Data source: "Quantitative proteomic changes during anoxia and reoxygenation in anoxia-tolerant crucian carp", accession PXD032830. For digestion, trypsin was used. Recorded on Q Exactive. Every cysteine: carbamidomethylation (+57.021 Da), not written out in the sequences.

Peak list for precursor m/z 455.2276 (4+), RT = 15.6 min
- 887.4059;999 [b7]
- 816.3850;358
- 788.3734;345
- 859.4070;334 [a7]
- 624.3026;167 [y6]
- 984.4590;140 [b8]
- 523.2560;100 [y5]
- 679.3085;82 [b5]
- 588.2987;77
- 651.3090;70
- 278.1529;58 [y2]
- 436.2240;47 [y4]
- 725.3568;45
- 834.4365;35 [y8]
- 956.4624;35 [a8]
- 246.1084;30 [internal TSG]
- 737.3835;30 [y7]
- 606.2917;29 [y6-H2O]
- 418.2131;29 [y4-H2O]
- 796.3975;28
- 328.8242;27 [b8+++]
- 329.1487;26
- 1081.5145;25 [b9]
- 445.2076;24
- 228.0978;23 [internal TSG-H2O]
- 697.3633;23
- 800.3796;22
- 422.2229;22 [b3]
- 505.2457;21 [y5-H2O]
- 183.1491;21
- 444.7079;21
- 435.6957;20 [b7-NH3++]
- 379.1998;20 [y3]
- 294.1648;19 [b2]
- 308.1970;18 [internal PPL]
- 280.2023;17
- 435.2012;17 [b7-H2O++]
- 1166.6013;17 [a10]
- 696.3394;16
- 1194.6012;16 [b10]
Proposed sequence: HRQPCHAPPLTSGTMK (secure, 99%)
Mods: only the fixed ones
Chemical formula: C76H124N26O22S2
Precursor mass error: -0.7 ppm
Backbone bonds with an ion: 11 of 15
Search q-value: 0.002
Termini: one end was not made by the enzyme
Stretches of unproven order: H1-R2, P4-C5, H6-A7, M15-K16